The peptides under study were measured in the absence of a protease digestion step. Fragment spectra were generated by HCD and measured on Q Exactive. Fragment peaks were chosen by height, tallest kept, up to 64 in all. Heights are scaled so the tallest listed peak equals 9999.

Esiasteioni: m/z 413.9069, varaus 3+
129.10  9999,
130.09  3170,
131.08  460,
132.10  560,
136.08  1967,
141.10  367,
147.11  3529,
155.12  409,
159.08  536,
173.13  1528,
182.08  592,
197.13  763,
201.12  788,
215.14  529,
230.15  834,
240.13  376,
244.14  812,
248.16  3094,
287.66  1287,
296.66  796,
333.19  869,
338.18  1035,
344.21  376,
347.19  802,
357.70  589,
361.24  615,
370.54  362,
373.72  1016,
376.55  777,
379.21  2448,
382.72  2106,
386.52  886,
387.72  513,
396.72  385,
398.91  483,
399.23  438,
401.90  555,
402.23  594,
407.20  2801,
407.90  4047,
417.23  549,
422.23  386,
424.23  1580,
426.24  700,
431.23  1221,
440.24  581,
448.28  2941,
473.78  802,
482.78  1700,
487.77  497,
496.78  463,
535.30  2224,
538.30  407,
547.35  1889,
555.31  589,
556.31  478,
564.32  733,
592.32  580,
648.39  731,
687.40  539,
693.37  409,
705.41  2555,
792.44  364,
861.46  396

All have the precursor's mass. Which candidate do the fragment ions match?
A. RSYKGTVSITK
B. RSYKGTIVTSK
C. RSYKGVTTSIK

A (RSYKGTVSITK). Matched b and y ion counts: 18 for A, 11 for B and 11 for C.

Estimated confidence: firm
Ion assignments:
147.11 y1
248.16 y2
361.24 y3
448.28 y4
547.35 y5
648.39 y6
705.41 y7
244.14 b2
407.20 b3
535.30 b4
592.32 b5
296.66 b5++
693.37 b6
347.19 b6++
792.44 b7
396.72 b7++
440.24 b8++
496.78 b9++
129.10 y1-H2O
130.09 y1-NH3
230.15 y2-H2O
687.40 y7-H2O
344.21 y7-H2O++
287.66 b5-H2O++
338.18 b6-H2O++
387.72 b7-H2O++
861.46 b8-H2O
431.23 b8-H2O++
487.77 b9-H2O++
538.30 b10-H2O++
379.21 a3
407.90 prec-H2O+++
131.08 internal GT-CO
159.08 internal GT
173.13 internal TV-CO
197.13 internal IT-H2O
201.12 internal TV
215.14 internal IT
136.08 Y immonium